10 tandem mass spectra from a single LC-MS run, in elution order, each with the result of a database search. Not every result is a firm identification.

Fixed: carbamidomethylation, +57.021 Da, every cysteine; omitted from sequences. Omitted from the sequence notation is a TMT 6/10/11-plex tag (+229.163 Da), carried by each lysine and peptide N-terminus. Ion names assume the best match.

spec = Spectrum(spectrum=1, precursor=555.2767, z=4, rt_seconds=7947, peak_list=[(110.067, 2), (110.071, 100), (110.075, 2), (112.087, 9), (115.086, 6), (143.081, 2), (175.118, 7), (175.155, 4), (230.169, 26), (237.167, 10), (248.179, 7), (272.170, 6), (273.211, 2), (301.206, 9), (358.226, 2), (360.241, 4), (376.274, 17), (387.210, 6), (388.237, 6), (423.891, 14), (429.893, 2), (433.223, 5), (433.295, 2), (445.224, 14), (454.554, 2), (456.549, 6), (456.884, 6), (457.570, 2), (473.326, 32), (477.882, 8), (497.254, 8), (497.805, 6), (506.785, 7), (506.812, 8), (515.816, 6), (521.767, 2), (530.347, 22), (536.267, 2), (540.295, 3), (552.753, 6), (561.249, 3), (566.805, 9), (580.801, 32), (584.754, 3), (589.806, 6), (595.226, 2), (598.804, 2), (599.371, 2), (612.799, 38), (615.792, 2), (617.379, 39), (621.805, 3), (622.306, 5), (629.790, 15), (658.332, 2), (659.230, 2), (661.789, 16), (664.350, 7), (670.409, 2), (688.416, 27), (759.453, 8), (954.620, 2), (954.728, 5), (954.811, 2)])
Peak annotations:
- y1 +K, 376.274
- y2 +P, 473.326
- y2^2, 237.167
- y3 +G, 530.347
- y4 +S, 617.379
- y5 +A, 688.416
- y6 +A, 759.453
- b3 +M[Oxidation]S[Phospho]N[Deamidated], 659.230
- b9^2, 584.754
- b11^2 +PG, 661.789
- y4-18, 599.371
- y5-18, 670.409
- b3-98, 561.249
- b3-64, 595.226
- b11-98^2, 612.799
- AA-28 internal, 115.086
- AA internal, 143.081
- imm. H, 110.071
- imm. R-17, 112.087
- intact tag, 230.169
Sequence: M[Oxidation]S[Phospho]N[Deamidated]GARPGAPGHAASGPK (low)

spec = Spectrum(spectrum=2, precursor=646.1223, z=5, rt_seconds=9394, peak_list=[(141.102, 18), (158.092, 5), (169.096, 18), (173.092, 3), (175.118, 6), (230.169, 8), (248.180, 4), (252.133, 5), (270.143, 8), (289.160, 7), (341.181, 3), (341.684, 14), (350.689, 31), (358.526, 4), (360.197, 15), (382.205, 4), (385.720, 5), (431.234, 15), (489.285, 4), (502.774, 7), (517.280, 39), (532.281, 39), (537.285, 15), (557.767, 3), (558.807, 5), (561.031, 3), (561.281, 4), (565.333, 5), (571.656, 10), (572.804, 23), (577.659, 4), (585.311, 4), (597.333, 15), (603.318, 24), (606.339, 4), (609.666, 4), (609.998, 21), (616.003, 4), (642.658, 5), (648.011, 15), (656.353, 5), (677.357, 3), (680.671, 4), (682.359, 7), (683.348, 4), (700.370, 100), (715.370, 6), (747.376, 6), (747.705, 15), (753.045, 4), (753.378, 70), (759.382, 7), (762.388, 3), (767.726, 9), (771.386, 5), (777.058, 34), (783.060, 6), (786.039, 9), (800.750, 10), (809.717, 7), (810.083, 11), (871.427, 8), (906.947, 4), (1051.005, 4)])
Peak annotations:
- y1 +R, 175.118
- y3 +GG, 289.160
- y4 +A, 360.197
- y5 +A, 431.234
- y6 +T, 532.281
- y7 +A, 603.318
- y8 +P, 700.370
- y8^2, 350.689
- b3 +SAE, 517.280
- b5^2 +PR, 385.720
- b7^2 +PH, 502.774
- y1-17, 158.092
- y7-18, 585.311
- y8-18, 682.359
- y8-17, 683.348
- y8-18^2, 341.684
- b8-98^2, 537.285
- b9-98^2, 572.804
- a3, 489.285
- AP-28 internal, 141.102
- AP internal, 169.096
- AT internal, 173.092
- PAT-18 internal, 252.133
- PAT internal, 270.143
- PATA internal, 341.181
- intact tag, 230.169
Sequence: SAEPRPHS[Phospho]APNKNNSNDAVPATAAGGR as its M+2 isotope (moderate)

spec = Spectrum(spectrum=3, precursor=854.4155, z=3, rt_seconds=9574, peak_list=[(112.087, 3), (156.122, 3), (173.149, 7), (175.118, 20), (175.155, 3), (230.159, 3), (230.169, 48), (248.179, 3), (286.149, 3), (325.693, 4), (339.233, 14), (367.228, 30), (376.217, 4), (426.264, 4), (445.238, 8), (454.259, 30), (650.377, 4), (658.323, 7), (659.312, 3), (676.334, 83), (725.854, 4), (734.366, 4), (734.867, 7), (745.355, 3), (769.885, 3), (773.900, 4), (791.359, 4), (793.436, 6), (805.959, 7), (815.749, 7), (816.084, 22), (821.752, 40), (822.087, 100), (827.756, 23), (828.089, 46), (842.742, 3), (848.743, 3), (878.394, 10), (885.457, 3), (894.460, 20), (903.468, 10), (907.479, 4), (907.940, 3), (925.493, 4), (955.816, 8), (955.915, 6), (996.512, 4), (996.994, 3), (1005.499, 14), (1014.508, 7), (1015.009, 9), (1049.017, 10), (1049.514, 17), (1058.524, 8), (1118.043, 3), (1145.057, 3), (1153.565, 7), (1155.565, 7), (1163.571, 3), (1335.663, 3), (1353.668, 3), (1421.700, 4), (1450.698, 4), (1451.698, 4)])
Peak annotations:
- y1 +R, 175.118
- b1 +H, 367.228
- b2 +S, 454.259
- b4 +PV, 650.377
- b4^2, 325.693
- b5^2 +T, 376.217
- b7 +SS, 925.493
- b16^2, 903.468
- y2-17, 286.149
- y6-98, 658.323
- y14-98^2, 734.366
- y15-98^2, 769.885
- y20-98^2, 1005.499
- y21-98^2, 1049.017
- b7-18, 907.479
- b14-18^2, 793.436
- b16-18^2, 894.460
- a1, 339.233
- a2, 426.264
- parent-98^3, 821.752
- parent-17^3, 848.743
- imm. R-17, 112.087
- intact tag, 230.169
- y14-98^2 isotope, 734.867
- parent-98^3 isotope, 822.087
- y21-98^2 isotope, 1049.514
Sequence: HSPVTSSAPGPLRSSN[Deamidated]GT[Phospho]SQQR (high)

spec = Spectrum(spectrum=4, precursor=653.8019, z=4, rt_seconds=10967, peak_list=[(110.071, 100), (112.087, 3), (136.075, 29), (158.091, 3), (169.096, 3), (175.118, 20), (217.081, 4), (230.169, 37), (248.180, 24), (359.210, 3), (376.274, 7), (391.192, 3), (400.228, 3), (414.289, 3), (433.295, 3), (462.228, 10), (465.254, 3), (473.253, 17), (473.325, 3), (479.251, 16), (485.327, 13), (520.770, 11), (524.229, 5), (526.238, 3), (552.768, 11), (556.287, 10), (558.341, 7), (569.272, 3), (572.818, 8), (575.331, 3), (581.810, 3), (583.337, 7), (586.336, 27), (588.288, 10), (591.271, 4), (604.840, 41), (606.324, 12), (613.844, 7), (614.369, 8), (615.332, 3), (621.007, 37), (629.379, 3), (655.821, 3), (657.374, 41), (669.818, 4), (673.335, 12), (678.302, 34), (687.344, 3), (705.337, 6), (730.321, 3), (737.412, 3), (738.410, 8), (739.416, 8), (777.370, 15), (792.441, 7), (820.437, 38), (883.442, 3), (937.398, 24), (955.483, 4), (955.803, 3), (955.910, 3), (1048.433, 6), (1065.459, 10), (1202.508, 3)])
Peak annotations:
- y1 +R, 175.118
- y3 +SE, 391.192
- y4 +A, 462.228
- y5 +E, 591.271
- y6 +S, 678.302
- y7 +V, 777.370
- y8 +C, 937.398
- y9 +Q, 1065.459
- y10 +H, 1202.508
- b1 +E, 359.210
- b2 +N, 473.253
- b3 +I, 586.336
- b4 +A, 657.374
- b5 +Y, 820.437
- b6^2 +H, 479.251
- b7^2 +M[Oxidation], 552.768
- b8^2 +A, 588.288
- b9^2 +Y, 669.818
- b10^2 +A, 705.337
- y1-17, 158.091
- y9-17, 1048.433
- y9-18^2, 524.229
- a3, 558.341
- a4, 629.379
- a5, 792.441
- SE internal, 217.081
- imm. H, 110.071
- imm. R-17, 112.087
- imm. Y, 136.075
- intact tag, 230.169
Sequence: ENIAYHM[Oxidation]AYAHQCVSEASER as its M+1 isotope (very high)

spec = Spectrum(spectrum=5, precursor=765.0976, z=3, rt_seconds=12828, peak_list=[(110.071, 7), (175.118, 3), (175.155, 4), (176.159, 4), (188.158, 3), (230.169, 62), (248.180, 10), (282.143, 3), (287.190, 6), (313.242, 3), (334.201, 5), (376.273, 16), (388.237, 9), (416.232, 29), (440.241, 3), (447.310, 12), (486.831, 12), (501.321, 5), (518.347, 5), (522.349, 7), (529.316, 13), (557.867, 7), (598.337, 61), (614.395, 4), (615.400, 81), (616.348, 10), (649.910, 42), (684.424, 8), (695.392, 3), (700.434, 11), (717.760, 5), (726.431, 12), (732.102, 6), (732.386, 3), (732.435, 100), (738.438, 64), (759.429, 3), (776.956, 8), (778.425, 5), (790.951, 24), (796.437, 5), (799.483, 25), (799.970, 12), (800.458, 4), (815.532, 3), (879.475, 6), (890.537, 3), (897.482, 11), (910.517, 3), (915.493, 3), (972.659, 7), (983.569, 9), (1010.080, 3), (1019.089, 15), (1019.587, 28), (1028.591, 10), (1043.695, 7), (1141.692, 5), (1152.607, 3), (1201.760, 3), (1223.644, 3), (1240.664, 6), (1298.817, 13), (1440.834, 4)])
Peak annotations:
- y1 +K, 376.273
- y2 +A, 447.310
- y3 +A, 518.347
- y4 +P, 615.400
- y5 +K, 972.659
- y5^2, 486.831
- y6 +A, 1043.695
- y6^2, 522.349
- y7^2 +A, 557.867
- y8 +S, 1201.760
- y9 +P, 1298.817
- y9^2, 649.910
- y10^2 +T, 700.434
- y12^2 +PT, 799.483
- b1 +G, 287.190
- b2 +E, 416.232
- b3 +L, 529.316
- y14-98^2, 890.537
- b4-98, 598.337
- b5-98, 695.392
- b6-98, 796.437
- b7-98, 897.482
- b10-98, 1152.607
- b11-98, 1223.644
- b12-98^2, 790.951
- b15-98^2, 910.517
- a2, 388.237
- a3, 501.321
- parent-98^3, 732.435
- PSAAK internal, 684.424
- intact tag, 230.169
Sequence: GELS[Phospho]PTTPSAAKPAAK (very high)

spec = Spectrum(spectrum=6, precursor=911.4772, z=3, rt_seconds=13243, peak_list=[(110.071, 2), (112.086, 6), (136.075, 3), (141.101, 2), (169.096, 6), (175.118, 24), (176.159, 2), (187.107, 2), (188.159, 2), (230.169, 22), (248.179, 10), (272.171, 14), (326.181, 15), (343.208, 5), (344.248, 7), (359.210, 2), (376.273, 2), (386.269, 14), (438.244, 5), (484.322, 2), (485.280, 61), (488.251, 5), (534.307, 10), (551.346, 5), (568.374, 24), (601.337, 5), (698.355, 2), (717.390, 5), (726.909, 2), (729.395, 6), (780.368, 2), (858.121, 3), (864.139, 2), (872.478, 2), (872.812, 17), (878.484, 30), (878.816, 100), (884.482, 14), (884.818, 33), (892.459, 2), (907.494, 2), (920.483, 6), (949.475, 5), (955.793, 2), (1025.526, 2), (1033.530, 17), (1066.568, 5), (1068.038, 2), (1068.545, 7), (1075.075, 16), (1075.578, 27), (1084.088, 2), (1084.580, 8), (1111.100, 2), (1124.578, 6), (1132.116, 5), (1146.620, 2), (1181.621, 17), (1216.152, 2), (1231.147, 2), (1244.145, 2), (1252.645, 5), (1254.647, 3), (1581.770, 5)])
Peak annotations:
- y1 +R, 175.118
- y3 +PA, 343.208
- y5 +AA, 485.280
- y13, 1181.621
- y19^2, 920.483
- y21^2 +PE, 1033.530
- b1 +R, 386.269
- y3-17, 326.181
- y22-98^2, 1068.038
- y23-98^2, 1124.578
- b3-98, 568.374
- b11-98^2, 726.909
- b19-98^2, 1075.075
- parent-98^3, 878.484
- AP-28 internal, 141.101
- AP internal, 169.096
- imm. R-17, 112.086
- intact tag, 230.169
- parent-98^3 isotope, 878.816
- y22-98^2 isotope, 1068.545
- b19-98^2 isotope, 1075.578
Sequence: RLS[Phospho]PETSNLSRPGSAAVVDAAPAR as its M+1 isotope (high)

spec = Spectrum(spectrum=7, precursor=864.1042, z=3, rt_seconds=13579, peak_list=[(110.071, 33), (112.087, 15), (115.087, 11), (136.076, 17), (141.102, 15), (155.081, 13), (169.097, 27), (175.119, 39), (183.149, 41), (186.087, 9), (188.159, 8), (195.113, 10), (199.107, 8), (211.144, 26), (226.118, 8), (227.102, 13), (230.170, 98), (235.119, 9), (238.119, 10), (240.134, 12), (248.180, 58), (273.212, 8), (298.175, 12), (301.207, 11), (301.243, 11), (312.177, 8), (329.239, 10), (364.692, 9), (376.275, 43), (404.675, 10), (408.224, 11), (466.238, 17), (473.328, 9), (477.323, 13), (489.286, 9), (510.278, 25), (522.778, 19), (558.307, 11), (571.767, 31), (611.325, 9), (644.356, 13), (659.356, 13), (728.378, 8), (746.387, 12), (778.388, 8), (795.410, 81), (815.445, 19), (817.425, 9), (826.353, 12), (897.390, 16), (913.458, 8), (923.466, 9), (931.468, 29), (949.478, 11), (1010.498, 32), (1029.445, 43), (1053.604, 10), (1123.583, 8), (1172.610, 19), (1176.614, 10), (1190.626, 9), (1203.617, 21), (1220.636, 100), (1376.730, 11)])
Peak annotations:
- y1 +R, 175.119
- y2 +H, 312.177
- y4 +PT, 510.278
- y5 +T, 611.325
- y7 +PS, 795.410
- y8 +Q, 923.466
- y9 +S, 1010.498
- y10 +L, 1123.583
- y11 +P, 1220.636
- y13 +GV, 1376.730
- b3 +TSA, 489.286
- b8, 1029.445
- y7-17, 778.388
- y11-17, 1203.617
- b4-98, 558.307
- b5-98, 659.356
- b6-98, 746.387
- b6-18, 826.353
- b7-98, 817.425
- b7-18, 897.390
- b8-98, 931.468
- b11-98, 1172.610
- PL-28 internal, 183.149
- AN internal, 186.087
- TP internal, 199.107
- PL internal, 211.144
- QP internal, 226.118
- PLS internal, 298.175
- imm. H, 110.071
- imm. R-17, 112.087
- intact tag, 230.170
Sequence: TSAS[Phospho]TSANLAGVPLSQPSTPTHR as its M+1 isotope (high); alternatively T[Phospho]SASTSANLAGVPLSQPSTPTHR as its M+1 isotope (very low)
The peaks do not settle the modification site.

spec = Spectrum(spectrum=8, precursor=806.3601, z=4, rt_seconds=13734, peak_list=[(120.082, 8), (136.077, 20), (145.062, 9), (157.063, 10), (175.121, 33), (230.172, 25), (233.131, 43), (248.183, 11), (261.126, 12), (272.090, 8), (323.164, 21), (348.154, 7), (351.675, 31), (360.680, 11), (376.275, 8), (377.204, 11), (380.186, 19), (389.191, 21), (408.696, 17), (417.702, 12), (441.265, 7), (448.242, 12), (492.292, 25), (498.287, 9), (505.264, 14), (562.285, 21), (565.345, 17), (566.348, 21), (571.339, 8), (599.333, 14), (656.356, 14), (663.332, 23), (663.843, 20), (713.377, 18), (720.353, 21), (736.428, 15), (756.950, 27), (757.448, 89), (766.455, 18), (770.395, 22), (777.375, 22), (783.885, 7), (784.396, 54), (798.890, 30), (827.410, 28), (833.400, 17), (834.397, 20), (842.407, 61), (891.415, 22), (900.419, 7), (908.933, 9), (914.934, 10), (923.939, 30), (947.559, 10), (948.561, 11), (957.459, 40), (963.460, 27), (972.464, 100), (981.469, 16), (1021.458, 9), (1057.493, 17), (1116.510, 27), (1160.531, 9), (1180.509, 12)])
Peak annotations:
- y1 +R, 175.121
- y4 +AFV, 492.292
- y6 +YE, 784.396
- y9 +GTD, 1057.493
- y11^2 +LR, 663.843
- y18^2, 1021.458
- b1 +M[Oxidation], 377.204
- b2 +A, 448.242
- b3 +G, 505.264
- b4 +G, 562.285
- b5 +T, 663.332
- b6 +G, 720.353
- b7 +G, 777.375
- b8 +G, 834.397
- b9 +G, 891.415
- b12 +SSD, 1180.509
- y15-98^2, 798.890
- y16-98^2, 842.407
- y17-98^2, 923.939
- y18-98^2, 972.464
- b3-64, 441.265
- b4-64, 498.287
- b5-64, 599.333
- b6-64, 656.356
- b7-64, 713.377
- b8-64, 770.395
- b12-64, 1116.510
- PYS internal, 348.154
- imm. F, 120.082
- imm. Y, 136.077
Sequence: M[Oxidation]AGGTGGGGSSDPYSGGSS[Phospho]LRGTDYEAFVR as its M+1 isotope (moderate); alternatively M[Oxidation]AGGTGGGGSSDPYSGGS[Phospho]SLRGTDYEAFVR as its M+1 isotope (very low)
The peaks do not settle the modification site.

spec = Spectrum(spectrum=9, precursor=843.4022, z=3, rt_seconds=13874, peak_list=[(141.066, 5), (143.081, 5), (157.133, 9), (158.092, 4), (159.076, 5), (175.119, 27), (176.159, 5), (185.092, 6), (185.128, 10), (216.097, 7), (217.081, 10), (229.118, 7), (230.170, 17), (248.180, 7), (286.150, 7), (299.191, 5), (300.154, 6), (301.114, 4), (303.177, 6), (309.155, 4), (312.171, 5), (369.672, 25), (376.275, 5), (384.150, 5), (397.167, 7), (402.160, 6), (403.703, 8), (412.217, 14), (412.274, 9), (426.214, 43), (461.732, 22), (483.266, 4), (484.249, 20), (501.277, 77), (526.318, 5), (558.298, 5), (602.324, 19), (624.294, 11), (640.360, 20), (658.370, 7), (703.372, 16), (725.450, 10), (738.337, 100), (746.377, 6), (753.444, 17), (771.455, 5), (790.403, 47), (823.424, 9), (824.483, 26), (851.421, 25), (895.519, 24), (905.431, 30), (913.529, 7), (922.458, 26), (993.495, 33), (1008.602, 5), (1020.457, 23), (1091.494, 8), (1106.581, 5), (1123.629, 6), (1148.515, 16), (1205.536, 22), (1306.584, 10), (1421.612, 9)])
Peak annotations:
- y1 +R, 175.119
- y2 +Q, 303.177
- y4 +PT, 501.277
- y5 +T, 602.324
- y6 +T, 703.372
- y7 +S, 790.403
- y8 +D, 905.431
- y9 +D, 1020.457
- y10 +A, 1091.494
- y11 +G, 1148.515
- y12 +G, 1205.536
- y13 +T, 1306.584
- y14 +D, 1421.612
- b1 +S[Phospho], 397.167
- b3 +LN, 624.294
- b4 +N, 738.337
- b5 +L, 851.421
- b6 +A, 922.458
- b7 +A, 993.495
- b8 +L, 1106.581
- y1-17, 158.092
- y2-17, 286.150
- y4-18, 483.266
- y4-17, 484.249
- b2-98, 412.274
- b3-98, 526.318
- b4-98, 640.360
- b5-98, 753.444
- b6-98, 824.483
- b7-98, 895.519
- b8-98, 1008.602
- b9-98, 1123.629
- a5, 823.424
- TG-18 internal, 141.066
- AA internal, 143.081
- LA-28 internal, 157.133
- TG internal, 159.076
- LA internal, 185.128
- TGG internal, 216.097
- DT internal, 217.081
- LD internal, 229.118
- ALD internal, 300.154
- GGAD internal, 301.114
- intact tag, 230.170
Sequence: S[Phospho]LNNLAALDTGGADDSTTPTQR as its M+1 isotope (very high)

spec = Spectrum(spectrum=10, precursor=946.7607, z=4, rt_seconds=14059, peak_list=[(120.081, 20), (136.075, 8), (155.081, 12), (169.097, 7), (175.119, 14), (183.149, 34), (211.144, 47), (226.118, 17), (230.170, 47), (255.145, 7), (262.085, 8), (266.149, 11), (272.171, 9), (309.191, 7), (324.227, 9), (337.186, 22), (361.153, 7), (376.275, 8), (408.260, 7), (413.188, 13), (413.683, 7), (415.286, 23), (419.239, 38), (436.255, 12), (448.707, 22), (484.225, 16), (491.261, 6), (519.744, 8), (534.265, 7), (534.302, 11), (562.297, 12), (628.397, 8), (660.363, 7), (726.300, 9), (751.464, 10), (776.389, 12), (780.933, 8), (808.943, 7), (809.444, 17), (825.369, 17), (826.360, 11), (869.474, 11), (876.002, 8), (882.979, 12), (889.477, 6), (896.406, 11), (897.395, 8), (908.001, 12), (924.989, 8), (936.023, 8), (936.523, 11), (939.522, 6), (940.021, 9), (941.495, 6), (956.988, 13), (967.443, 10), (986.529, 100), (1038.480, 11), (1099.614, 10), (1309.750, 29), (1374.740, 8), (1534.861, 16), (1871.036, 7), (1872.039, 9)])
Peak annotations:
- y1 +R, 175.119
- y2 +P, 272.171
- y3 +F, 419.239
- y4 +D, 534.265
- y6 +LE, 776.389
- y7 +I, 889.477
- y8 +P, 986.529
- y9 +I, 1099.614
- y11 +PL, 1309.750
- y14 +PGA, 1534.861
- y18, 1871.036
- y18^2, 936.023
- b5, 726.300
- b6 +V, 825.369
- b7 +A, 896.406
- b8 +A, 967.443
- b9 +A, 1038.480
- y2-17, 255.145
- b8-98, 869.474
- APG internal, 226.118
- PPA internal, 266.149
- PLI internal, 324.227
- PPAA internal, 337.186
- VM[Oxidation]N internal, 361.153
- PGAPL internal, 436.255
- PPAAPG internal, 491.261
- NVGK internal, 628.397
- imm. F, 120.081
- intact tag, 230.170
- y18^2 isotope, 936.523
- y18 isotope, 1872.039
Sequence: ST[Phospho]NGGVAAAVM[Oxidation]NVGKPPAAPGAPLIPILEDFPR as its M+2 isotope (low); alternatively S[Phospho]TNGGVAAAVM[Oxidation]NVGKPPAAPGAPLIPILEDFPR as its M+2 isotope (very low); alternatively S[Phospho]TNGGVAAAVM[Oxidation]N[Deamidated]VGKPPAAPGAPLIPILEDFPR as its M+1 isotope (very low)

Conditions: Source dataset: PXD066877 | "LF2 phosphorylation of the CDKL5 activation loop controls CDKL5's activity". The sample under study is from Chlamydomonas reinhardtii. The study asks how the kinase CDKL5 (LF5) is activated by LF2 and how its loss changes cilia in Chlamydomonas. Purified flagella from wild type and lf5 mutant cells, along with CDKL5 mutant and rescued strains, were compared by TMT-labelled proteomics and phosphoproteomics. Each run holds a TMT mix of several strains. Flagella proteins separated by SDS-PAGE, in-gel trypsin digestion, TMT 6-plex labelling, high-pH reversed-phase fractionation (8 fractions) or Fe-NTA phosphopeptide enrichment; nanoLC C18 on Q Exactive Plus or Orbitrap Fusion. Experimental condition: method: TMT 6-plex, Q Exactive Plus. Digestion enzyme: trypsin. The fragmentation method was HCD.